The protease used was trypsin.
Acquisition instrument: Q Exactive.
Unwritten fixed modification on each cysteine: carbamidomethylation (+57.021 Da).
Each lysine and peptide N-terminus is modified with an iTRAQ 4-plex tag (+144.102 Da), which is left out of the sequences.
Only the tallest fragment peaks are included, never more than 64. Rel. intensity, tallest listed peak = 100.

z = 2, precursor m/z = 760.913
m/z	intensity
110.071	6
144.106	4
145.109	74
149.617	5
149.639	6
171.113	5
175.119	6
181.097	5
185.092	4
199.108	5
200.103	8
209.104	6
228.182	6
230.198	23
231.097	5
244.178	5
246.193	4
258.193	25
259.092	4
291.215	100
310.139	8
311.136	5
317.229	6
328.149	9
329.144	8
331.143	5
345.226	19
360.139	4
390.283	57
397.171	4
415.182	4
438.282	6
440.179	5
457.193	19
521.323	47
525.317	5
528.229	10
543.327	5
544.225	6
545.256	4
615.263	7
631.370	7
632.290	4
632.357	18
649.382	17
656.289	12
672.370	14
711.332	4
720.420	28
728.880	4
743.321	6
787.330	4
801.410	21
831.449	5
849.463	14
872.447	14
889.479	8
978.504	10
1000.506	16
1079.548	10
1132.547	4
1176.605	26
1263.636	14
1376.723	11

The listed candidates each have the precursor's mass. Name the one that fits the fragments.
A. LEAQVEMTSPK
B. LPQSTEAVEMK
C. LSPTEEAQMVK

C
b and y ions matched to peaks: 3 for A, 3 for B and 17 for C.

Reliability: very strong
Explained peaks: 291.215 = y1 +K | 390.283 = y2 +V | 521.323 = y3 +M | 649.382 = y4 +Q | 720.420 = y5 +A | 849.463 = y6 +E | 978.504 = y7 +E | 1079.548 = y8 +T | 1176.605 = y9 +P | 1263.636 = y10 +S | 258.193 = b1 +L | 345.226 = b2 +S | 543.327 = b4 +PT | 672.370 = b5 +E | 801.410 = b6 +E | 872.447 = b7 +A | 1000.506 = b8 +Q | 631.370 = y4-H2O | 632.357 = y4-NH3 | 831.449 = y6-H2O | 525.317 = b4-H2O | 230.198 = a1 | 317.229 = a2 | 171.113 = internal PT-CO | 181.097 = internal PT-H2O | 185.092 = internal SP | 199.108 = internal PT | 200.103 = internal AQ | 231.097 = internal TE | 259.092 = internal EE | 310.139 = internal PTE-H2O | 311.136 = internal EAQ-H2O | 328.149 = internal PTE | 329.144 = internal EAQ | 331.143 = internal AQM | 360.139 = internal TEE | 415.182 = internal SPTE | 457.193 = internal PTEE | 528.229 = internal PTEEA | 656.289 = internal PTEEAQ | 145.109 = intact tag